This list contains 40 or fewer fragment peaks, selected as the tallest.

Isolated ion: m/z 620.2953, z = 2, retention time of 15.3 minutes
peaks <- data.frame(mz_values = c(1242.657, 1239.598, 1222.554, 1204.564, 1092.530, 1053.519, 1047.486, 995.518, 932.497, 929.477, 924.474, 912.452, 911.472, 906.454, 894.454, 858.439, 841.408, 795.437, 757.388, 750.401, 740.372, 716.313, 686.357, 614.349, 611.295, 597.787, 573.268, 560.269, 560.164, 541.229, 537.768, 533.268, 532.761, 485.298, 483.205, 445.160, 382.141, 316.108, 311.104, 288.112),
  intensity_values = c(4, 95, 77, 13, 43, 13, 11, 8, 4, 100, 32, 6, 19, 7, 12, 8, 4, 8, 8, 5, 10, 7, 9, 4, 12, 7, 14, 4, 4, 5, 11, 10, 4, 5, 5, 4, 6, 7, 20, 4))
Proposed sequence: WEEKLATAYE, 99%
Modified residues: none
Chemical formula: C57H82N12O19
Precursor mass error: -4.7 ppm
Explained intensity: 64%
Cleavages seen: 9 of 9
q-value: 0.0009
Protein's organism: Caenorhabditis elegans
Order taken from the database: none
Annotated peaks:
m/z 483.205: y4
m/z 537.768: b9-H2O++
m/z 573.268: b4
m/z 611.295: parent-H2O++
m/z 686.357: b5
m/z 740.372: b6-NH3
m/z 757.388: b6
m/z 795.437: y7
m/z 841.408: b7-NH3
m/z 858.439: b7
m/z 906.454: y8-H2O
m/z 911.472: b8-H2O
m/z 912.452: b8-NH3
m/z 924.474: y8
m/z 929.477: b8
m/z 1053.519: y9
m/z 1092.530: b9
m/z 1239.598: parent

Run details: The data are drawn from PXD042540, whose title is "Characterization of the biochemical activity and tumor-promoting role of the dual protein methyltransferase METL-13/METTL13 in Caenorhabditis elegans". The sample was taken from Caenorhabditis elegans. Protein digestion was performed with Glu-C.